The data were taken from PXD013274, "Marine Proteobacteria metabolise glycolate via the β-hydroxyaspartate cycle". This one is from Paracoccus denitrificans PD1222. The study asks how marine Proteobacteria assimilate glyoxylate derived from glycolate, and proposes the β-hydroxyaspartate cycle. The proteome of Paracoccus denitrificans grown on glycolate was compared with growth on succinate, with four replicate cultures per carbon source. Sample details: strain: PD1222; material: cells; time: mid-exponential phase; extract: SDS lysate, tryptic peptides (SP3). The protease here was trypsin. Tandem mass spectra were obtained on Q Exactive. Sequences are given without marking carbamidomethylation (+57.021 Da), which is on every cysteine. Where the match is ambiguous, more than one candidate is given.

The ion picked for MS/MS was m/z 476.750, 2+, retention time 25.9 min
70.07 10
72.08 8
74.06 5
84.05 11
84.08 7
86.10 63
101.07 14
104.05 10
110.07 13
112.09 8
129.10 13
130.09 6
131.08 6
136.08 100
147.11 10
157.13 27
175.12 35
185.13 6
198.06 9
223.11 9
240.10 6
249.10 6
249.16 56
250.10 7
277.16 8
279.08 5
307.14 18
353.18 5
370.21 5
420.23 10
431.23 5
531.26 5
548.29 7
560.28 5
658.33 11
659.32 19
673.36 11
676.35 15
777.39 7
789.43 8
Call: YLQQLCK (high)
Monoisotopic mass: 951.4848 Da
Backbone bonds with an ion: 6 of 6
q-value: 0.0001
From protein: DUF2218 domain-containing protein (Pden_3650, A1B873)
Location: 20-26
Measured neutral mass: 951.485 Da
Annotation:
84.05  Q-NH3 immonium
84.08  K-NH3 immonium
86.10  L/I immonium
101.07  Q immonium
129.10  y1-H2O+
130.09  y1-NH3+
136.08  Y immonium
147.11  y1+
249.16  a2+
277.16  b2+
307.14  y2+
370.21  int LQQ
420.23  y3+
531.26  y4-NH3+
548.29  y4+
659.32  y5-NH3+
676.35  y5+
789.43  y6+